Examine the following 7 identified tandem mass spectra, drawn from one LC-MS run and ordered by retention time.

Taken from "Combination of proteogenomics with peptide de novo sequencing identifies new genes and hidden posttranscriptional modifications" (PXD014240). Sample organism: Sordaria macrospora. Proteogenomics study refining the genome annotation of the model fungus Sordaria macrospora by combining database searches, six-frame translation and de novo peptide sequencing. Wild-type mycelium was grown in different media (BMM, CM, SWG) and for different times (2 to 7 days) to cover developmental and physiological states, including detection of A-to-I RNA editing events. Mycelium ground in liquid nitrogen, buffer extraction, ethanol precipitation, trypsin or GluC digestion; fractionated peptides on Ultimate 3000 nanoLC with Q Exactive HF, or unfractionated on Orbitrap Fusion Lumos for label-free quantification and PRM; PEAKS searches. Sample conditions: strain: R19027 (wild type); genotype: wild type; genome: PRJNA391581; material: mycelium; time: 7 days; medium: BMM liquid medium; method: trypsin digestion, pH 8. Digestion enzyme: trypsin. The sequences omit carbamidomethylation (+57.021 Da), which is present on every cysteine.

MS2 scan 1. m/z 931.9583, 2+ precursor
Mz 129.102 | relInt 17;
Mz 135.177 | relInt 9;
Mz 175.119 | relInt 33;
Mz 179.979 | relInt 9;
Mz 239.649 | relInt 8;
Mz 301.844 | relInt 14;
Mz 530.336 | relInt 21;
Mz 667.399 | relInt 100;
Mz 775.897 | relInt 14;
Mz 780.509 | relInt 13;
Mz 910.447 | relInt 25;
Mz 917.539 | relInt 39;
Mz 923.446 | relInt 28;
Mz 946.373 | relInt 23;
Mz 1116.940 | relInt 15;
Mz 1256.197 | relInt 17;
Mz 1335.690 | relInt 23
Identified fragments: y1+ (175.119); y4+ (530.336); y5+ (667.399); y7+ (917.539); b9+ (946.373); p-NH3++ (923.446)
Peptide call: TPDNTSSQDHIHLNKR
Probability correct: 90%
PTMs: none | Theoretical neutral mass: 1861.9031 Da | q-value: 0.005 | Neutral mass: 1861.902 Da

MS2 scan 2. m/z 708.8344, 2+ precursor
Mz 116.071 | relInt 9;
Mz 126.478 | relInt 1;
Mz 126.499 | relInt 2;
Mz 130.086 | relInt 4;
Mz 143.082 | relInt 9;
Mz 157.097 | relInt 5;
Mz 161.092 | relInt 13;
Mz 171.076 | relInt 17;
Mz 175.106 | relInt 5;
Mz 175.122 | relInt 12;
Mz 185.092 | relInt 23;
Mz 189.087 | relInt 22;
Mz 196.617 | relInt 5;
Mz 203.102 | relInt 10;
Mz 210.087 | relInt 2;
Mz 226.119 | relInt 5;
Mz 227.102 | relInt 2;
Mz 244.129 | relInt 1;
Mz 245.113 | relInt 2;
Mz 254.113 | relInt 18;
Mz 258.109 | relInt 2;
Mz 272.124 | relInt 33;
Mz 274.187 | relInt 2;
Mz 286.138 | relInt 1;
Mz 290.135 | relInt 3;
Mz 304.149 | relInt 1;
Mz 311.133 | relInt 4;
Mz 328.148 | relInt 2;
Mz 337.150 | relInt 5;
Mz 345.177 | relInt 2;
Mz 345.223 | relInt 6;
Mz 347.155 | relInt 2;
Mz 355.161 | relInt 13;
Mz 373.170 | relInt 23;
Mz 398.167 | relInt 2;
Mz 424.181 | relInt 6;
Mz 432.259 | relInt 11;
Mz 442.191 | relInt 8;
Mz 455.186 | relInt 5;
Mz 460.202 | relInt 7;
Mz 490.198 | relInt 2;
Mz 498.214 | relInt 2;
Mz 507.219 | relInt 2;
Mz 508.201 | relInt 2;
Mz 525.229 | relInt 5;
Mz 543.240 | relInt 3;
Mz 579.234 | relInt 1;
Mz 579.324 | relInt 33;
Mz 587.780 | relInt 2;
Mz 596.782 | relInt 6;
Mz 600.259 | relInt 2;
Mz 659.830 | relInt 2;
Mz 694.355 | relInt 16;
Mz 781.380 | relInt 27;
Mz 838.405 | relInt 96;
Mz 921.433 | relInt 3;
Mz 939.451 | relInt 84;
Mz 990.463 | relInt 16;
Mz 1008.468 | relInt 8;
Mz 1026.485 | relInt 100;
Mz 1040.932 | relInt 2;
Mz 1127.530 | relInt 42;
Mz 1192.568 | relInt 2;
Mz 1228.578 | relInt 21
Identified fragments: y1+ (175.122); y2+ (274.187); y3+ (345.223); y4+ (432.259); y5+ (579.324); y6+ (694.355); y7+ (781.380); y8+ (838.405); y9+ (939.451); y10+ (1026.485); y11+ (1127.530); y12+ (1228.578); b2+ (189.087); b3+ (290.135); y9-H2O+ (921.433); y10-H2O+ (1008.468); b2-H2O+ (171.076); b3-H2O+ (272.124); b4-H2O+ (373.170); b5-H2O+ (460.202); a2+ (161.092); internal TT-CO (175.106); internal TT-H2O (185.092); internal TT (203.102); internal TTT-H2O (286.138); internal TTT (304.149); internal TSTG (347.155)
Peptide call: STTTSTGSDFSAVR
Probability correct: 99%
PTMs: none | Theoretical neutral mass: 1415.6529 Da | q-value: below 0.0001 | Neutral mass: 1415.654 Da

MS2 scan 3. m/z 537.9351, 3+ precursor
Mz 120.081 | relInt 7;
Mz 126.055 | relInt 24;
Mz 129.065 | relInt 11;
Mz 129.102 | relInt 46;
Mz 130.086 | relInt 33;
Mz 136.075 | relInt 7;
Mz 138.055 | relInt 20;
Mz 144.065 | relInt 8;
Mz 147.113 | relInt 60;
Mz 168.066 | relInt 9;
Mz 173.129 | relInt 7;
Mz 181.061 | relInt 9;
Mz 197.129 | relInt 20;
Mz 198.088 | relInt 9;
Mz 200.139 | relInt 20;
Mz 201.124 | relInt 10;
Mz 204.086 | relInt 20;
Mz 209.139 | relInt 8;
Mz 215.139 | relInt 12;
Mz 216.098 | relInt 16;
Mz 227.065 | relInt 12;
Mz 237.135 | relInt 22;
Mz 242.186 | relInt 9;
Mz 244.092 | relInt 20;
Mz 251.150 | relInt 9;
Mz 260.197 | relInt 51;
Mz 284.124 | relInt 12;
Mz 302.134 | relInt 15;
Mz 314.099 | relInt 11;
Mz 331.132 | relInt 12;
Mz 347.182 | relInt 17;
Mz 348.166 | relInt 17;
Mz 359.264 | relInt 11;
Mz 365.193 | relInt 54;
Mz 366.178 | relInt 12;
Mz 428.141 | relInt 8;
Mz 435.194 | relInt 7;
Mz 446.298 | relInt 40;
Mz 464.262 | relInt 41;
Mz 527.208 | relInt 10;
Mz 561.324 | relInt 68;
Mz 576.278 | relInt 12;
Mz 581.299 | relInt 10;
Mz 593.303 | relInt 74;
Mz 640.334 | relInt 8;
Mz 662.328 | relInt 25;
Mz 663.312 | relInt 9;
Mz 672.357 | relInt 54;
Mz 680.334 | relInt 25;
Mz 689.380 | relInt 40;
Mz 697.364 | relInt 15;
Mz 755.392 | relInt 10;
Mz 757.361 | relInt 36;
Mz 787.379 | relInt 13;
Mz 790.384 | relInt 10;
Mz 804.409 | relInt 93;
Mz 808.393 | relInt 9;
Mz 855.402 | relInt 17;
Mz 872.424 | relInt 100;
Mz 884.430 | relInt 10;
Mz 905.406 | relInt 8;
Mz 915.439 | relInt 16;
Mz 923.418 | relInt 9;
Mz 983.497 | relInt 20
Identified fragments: y1+ (147.113); y2+ (260.197); y3+ (359.264); y4+ (446.298); y5+ (561.324); y6+ (689.380); y7+ (804.409); b3+ (365.193); b4+ (464.262); b5+ (593.303); b6+ (680.334); b7+ (808.393); b8+ (923.418); y1-H2O+ (129.102); y1-NH3+ (130.086); y2-H2O+ (242.186); y4-NH3++ (215.139); y6-NH3+ (672.357); y7-NH3+ (787.379); y8-NH3+ (915.439); b3-H2O+ (347.182); b3-NH3+ (348.166); b5-NH3+ (576.278); b6-H2O+ (662.328); b6-NH3+ (663.312); b7-H2O+ (790.384); b8-H2O+ (905.406); a2+ (200.139); internal SQ-H2O (198.088); internal HV-CO (209.139); internal SQ (216.098); internal HV (237.135); internal QD (244.092); internal LH (251.150); internal DSV-H2O (284.124); internal DSV (302.134); internal HVE (366.178)
Peptide call: NLHVESQDQDSVLK
Probability correct: 99%
PTMs: none | Theoretical neutral mass: 1610.7900 Da | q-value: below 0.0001 | Neutral mass: 1610.783 Da

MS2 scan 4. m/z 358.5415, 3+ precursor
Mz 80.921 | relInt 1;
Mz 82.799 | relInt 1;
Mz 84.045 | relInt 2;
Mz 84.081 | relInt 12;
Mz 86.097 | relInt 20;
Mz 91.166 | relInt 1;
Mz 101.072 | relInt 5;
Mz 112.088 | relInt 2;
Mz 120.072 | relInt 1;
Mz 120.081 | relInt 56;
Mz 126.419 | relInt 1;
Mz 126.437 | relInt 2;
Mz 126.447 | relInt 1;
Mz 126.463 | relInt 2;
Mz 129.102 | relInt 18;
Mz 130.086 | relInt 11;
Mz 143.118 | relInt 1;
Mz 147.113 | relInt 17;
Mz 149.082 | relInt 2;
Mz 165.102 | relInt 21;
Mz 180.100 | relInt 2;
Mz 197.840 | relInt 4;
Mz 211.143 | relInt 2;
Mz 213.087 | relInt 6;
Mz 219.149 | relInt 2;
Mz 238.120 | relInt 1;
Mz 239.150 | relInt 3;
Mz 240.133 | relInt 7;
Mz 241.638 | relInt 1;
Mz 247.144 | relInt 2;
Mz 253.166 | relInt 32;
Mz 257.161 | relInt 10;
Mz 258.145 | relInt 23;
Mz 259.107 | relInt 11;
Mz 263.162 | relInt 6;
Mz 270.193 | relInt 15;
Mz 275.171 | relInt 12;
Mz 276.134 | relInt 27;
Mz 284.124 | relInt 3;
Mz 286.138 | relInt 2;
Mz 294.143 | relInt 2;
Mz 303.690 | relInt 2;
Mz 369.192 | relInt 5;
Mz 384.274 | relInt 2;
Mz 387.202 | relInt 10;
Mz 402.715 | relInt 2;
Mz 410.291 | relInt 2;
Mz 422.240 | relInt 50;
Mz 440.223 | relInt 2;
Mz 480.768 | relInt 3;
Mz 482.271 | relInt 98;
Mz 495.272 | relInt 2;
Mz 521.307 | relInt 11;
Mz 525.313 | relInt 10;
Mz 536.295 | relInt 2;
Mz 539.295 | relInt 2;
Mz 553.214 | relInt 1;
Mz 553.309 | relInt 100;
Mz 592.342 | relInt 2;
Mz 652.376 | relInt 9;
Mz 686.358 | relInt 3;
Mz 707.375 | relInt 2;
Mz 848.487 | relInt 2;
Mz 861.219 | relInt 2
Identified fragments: y1+ (147.113); y2+ (275.171); y3+ (422.240); y4+ (521.307); y5+ (592.342); y6+ (707.375); y7++ (402.715); y8++ (480.768); b2+ (270.193); b4+ (482.271); b4++ (241.638); b5+ (553.309); b6+ (652.376); y1-H2O+ (129.102); y1-NH3+ (130.086); y2-H2O+ (257.161); y2-NH3+ (258.145); b2-NH3+ (253.166); a5+ (525.313); internal PD (213.087); internal VF-CO (219.149); internal VF (247.144); internal FQ (276.134); internal PDA (284.124); internal DAV (286.138); internal RPDA (440.223); imm Q-NH3 (84.045); imm K-NH3 (84.081); imm L/I (86.097); imm Q (101.072); imm R-NH3 (112.088); imm F (120.081)
Peptide call: IRPDAVFQK
Probability correct: 99%
PTMs: none | Theoretical neutral mass: 1072.6029 Da | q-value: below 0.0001 | Neutral mass: 1072.603 Da

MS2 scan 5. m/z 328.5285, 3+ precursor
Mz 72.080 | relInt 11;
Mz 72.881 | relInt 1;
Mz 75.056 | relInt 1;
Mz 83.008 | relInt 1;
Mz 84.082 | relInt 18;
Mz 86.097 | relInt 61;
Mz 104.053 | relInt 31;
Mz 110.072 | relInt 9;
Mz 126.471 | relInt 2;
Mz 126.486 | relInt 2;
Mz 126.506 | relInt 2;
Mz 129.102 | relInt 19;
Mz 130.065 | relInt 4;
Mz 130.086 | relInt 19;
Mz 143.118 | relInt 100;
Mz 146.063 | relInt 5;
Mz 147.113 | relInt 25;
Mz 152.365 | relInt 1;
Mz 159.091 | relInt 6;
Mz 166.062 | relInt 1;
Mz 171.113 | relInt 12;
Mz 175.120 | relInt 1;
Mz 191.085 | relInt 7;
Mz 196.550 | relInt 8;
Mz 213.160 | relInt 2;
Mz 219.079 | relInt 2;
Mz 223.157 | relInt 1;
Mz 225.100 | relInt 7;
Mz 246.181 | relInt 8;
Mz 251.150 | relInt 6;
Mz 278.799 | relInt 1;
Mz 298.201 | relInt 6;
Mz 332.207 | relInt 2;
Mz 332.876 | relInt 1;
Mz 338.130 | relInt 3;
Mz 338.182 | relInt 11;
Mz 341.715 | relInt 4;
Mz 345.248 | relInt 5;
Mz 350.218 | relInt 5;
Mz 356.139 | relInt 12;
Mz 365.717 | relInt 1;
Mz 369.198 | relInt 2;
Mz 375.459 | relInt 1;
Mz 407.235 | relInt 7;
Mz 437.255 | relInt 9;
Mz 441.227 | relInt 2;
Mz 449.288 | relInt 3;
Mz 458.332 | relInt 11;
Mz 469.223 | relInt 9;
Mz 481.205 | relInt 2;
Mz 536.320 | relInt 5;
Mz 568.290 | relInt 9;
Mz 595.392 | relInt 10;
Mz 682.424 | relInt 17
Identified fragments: y1+ (147.113); y2+ (246.181); y3+ (345.248); y4+ (458.332); y5+ (595.392); y5++ (298.201); y6+ (682.424); y6++ (341.715); y7++ (407.235); b2+ (171.113); y1-H2O+ (129.102); y1-NH3+ (130.086); a2+ (143.118); internal MS-CO (191.085); internal LV (213.160); internal MS (219.079); internal HL-CO (223.157); internal SH (225.100); internal HL (251.150); internal MSH-H2O (338.130); internal SHL (338.182); internal HLV (350.218); internal MSH (356.139); internal HLVV (449.288); internal LMSH (469.223); imm V (72.080); imm K-NH3 (84.082); imm L/I (86.097); imm M (104.053); imm H (110.072)
Peptide call: GLMSHLVVK
Probability correct: 99%
PTMs: none | Theoretical neutral mass: 982.5634 Da | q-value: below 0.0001 | Neutral mass: 982.564 Da

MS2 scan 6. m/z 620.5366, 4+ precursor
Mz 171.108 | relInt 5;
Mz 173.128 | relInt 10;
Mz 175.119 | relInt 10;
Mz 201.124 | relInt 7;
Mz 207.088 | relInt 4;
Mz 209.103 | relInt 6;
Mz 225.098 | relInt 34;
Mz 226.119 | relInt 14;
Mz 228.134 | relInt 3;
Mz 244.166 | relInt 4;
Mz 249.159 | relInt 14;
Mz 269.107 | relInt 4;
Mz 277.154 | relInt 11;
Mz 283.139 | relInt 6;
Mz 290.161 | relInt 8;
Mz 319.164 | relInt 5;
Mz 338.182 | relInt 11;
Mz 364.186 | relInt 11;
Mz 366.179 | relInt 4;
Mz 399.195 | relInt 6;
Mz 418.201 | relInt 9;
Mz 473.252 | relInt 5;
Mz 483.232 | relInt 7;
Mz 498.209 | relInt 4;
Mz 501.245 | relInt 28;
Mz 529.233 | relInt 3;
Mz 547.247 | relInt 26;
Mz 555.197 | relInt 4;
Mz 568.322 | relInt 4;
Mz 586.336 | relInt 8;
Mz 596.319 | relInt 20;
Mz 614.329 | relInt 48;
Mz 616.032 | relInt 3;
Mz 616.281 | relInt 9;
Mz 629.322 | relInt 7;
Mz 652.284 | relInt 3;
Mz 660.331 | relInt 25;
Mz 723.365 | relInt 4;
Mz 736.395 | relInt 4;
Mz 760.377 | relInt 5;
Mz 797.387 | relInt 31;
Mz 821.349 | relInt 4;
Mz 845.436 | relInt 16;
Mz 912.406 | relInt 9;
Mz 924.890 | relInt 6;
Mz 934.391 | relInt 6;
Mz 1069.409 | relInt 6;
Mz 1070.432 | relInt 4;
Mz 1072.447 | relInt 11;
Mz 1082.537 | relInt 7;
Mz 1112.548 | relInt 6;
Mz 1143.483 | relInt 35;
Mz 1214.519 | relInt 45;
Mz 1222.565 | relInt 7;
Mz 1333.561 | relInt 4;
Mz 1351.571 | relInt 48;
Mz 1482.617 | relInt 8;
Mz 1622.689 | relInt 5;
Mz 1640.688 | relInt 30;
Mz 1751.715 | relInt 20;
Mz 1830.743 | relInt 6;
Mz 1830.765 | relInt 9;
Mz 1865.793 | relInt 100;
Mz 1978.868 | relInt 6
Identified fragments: y1+ (175.119); y3+ (418.201); y4+ (547.247); y5+ (660.331); y6+ (797.387); y6++ (399.195); y8+ (1072.447); y9+ (1143.483); y10+ (1214.519); y11+ (1351.571); y12+ (1482.617); y14+ (1640.688); y16+ (1865.793); y17+ (1978.868); b2+ (225.098); b3+ (338.182); b4+ (501.245); b5+ (614.329); y4-H2O+ (529.233); y11-H2O+ (1333.561); y14-H2O+ (1622.689); y15-NH3+ (1751.715); y16-NH3++ (924.890); b2-H2O+ (207.088); b4-H2O+ (483.232); b5-H2O+ (596.319); a4+ (473.252); a5+ (586.336); p-H2O++++ (616.032); p-NH3++++ (616.281); internal SI-CO (173.128); internal SI (201.124); internal HA (209.103); internal PQ (226.119); internal IY-CO (249.159); internal MH (269.107); internal IY (277.154); internal PQG (283.139); internal SIY (364.186); internal DHL (366.179); internal PQGTMH (652.284)
Peptide call: HSIYLPQGTMHAACDHLENER
Probability correct: 99%
PTMs: only the fixed ones | Theoretical neutral mass: 2478.1169 Da | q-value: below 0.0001 | Neutral mass: 2478.117 Da

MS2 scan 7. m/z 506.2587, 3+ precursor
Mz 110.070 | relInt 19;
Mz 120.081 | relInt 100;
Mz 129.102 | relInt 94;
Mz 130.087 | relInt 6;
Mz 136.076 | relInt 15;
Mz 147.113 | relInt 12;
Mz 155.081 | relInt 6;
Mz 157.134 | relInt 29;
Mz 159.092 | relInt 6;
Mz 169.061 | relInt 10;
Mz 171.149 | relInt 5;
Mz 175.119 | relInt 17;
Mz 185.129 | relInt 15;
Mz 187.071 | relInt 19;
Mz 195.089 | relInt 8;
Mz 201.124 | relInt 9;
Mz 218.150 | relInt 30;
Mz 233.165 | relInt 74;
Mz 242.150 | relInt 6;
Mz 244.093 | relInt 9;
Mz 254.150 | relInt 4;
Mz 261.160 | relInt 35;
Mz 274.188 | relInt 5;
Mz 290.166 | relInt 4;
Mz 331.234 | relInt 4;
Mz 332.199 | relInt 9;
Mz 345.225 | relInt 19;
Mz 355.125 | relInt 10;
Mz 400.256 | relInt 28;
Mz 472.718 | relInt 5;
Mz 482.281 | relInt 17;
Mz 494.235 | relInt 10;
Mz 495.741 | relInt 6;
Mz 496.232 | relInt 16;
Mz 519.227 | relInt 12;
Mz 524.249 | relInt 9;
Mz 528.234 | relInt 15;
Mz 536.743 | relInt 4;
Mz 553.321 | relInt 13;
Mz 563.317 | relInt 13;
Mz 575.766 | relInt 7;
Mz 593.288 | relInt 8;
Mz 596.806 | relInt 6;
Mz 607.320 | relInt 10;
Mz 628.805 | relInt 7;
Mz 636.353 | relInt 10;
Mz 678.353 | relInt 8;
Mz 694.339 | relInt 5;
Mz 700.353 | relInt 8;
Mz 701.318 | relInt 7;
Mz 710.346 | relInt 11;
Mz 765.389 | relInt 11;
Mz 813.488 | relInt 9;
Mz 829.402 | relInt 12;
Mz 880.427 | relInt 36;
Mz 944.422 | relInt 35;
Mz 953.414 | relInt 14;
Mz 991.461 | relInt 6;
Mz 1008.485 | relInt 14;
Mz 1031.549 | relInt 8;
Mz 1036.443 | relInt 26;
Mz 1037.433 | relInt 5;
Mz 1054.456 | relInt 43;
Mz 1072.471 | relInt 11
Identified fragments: y1+ (175.119); y2+ (274.188); y3+ (345.225); y4+ (482.281); y5+ (553.321); y6+ (700.353); y7+ (829.402); y8+ (944.422); y8++ (472.718); y9+ (1072.471); y9++ (536.743); y10++ (593.288); y11++ (628.805); b2+ (261.160); b3+ (332.199); y6-CH4SO+ (636.353); y8-CH4SO+ (880.427); y9-CH4SO+ (1008.485); y9-H2O+ (1054.456); y9-NH3++ (528.234); y11-CH4SO++ (596.806); a2+ (233.165); internal LA-CO (157.134); internal LA (185.129); internal LQ (242.150); internal QD (244.093); imm H (110.070); imm F (120.081)
Peptide call: FLALQDEM[Oxidation]AHAVR
Probability correct: 99%
PTMs: oxidation on M8 | Theoretical neutral mass: 1515.7504 Da | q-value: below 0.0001 | Neutral mass: 1515.754 Da